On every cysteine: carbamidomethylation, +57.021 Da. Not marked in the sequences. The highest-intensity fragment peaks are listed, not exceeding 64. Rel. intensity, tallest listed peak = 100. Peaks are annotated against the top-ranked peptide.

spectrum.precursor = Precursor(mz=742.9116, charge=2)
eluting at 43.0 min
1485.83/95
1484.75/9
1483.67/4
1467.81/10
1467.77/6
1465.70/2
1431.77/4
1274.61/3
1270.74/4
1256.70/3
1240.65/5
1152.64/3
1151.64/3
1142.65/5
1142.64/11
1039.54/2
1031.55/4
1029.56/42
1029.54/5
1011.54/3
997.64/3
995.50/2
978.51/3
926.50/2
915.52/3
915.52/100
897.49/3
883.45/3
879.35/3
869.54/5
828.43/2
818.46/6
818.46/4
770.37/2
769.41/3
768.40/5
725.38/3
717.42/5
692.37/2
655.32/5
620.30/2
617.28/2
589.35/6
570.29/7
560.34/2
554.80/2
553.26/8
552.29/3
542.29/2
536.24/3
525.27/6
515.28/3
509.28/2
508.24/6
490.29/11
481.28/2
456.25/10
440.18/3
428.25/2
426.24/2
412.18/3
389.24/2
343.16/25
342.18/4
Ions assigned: y3 +Q(+0.98)IK (389.24), y4 +T (490.29), y5 +V (589.35), y6 +Q (717.42), y7 +T (818.46), y8 +P (915.52), y9 +N (1029.56), y9++ (515.28), y10 +L (1142.64), y11 +N (1256.70), b3 +DLN (343.16), b4 +L (456.25), b5 +N (570.29), b7 +PT (768.40), b9 +QV (995.50), y8-H2O (897.49), y9-H2O (1011.54), b5-H2O (552.29), b5-NH3 (553.26), b9-NH3 (978.51), a4 (428.25), internal-NLN (342.18), internal-LNPT (426.24)
Assignment: DLNLNPTQVTQ(+0.98)IK - very likely
Mods: deamidation on Q11 | Formula: C64H109N17O23 | Calculated mass: 1483.7882 Da | Error: +13.7 ppm | Explained intensity: 52% | Bonds covered: 9 of 12 | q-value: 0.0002 | Measured neutral mass: 1483.809 Da

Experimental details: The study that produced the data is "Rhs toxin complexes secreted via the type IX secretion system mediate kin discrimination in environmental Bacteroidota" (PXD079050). Sample origin: Chryseobacterium nematophagum. The sample: material: culture supernatant (secreted proteins); time: overnight culture; extract: TCA precipitation. Proteins were digested with trypsin. Run on timsTOF HT.